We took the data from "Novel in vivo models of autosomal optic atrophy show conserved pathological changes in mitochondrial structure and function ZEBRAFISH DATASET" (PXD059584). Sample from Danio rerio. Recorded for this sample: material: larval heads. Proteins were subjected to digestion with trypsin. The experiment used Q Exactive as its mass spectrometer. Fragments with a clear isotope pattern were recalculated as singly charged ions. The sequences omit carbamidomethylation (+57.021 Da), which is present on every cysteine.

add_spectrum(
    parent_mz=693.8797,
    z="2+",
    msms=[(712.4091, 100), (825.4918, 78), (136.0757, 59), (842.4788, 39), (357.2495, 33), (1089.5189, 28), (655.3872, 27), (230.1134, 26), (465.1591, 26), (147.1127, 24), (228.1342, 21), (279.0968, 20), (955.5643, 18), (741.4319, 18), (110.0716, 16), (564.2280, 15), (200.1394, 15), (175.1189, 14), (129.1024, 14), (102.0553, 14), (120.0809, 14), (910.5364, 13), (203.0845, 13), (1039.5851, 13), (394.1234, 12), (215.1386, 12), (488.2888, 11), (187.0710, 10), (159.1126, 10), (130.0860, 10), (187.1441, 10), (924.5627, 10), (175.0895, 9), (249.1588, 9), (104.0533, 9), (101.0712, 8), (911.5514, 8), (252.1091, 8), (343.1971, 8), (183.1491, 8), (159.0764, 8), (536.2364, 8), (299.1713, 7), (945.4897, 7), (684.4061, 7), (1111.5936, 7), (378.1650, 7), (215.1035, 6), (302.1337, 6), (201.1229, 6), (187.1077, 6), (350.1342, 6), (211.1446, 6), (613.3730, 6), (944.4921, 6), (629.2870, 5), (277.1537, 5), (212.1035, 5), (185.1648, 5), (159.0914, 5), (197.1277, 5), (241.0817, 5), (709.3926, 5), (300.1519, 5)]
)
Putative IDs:
1. MATQLTGPVMPIK | 99%
Elemental formula: C61H107N15O17S2
Monoisotopic mass: 1385.7411 Da
Intensity explained: 23%
Bond coverage: 8 of 12
Protein: Large ribosomal subunit protein eL13 (rpl13, Q90Z10)
Protein positions: 146-158
Assigned peaks: 842.4788 is y8; 357.2495 is y3; 147.1127 is y1; 955.5643 is y9; 741.4319 is y7; 129.1024 is y1-H2O; 203.0845 is b2; 488.2888 is y4; 130.0860 is y1-NH3; 175.0895 is a2; 104.0533 is imm(M); 101.0712 is imm(Q); 343.1971 is int. TQL; 684.4061 is y6